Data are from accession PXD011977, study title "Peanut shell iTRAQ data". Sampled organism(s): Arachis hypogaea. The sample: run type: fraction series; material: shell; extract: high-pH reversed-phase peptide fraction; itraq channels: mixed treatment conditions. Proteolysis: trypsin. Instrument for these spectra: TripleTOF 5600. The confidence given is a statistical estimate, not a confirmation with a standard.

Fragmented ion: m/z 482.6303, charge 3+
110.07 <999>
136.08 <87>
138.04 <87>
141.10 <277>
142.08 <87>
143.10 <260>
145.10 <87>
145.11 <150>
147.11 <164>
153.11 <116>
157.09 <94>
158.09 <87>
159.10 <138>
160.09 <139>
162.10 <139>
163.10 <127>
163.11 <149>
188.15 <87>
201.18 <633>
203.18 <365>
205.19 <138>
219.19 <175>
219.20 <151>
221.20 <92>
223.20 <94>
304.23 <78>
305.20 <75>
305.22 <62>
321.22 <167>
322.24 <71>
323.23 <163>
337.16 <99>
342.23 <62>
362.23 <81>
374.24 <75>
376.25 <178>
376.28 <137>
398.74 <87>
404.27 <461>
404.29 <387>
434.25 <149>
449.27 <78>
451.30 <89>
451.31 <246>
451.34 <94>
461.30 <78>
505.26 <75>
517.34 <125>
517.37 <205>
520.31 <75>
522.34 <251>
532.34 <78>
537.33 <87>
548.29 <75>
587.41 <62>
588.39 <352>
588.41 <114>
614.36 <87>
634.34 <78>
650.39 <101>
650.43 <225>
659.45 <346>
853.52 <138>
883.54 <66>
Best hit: [+304.2054]-VLAAHGAAK[+304.2054]
Match confidence: 98%
Alternatives: -
Modifications: an iTRAQ 8-plex tag on the N-terminus and an iTRAQ 8-plex tag on K9; Elemental formula: C51[13C]14H112N18[15N]2O16; Theoretical neutral mass: 1444.8976 Da; Matched intensity: 26%; Bonds covered: 6 of 8; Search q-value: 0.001; From protein: ribose-phosphate diphosphokinase (Ahy_A07g031394, A0A444YEU5); Position in protein: 254-262; Taxon: Arachis hypogaea; Order taken from the database: H5-G6
Ion assignments: 110.07 [immonium H]; 305.22 [intact tag]; 376.28 [a1]; 404.27 [b1]; 451.31 [y1]; 517.37 [b2]; 588.41 [b3]; 659.45 [b4]; 853.52 [b6]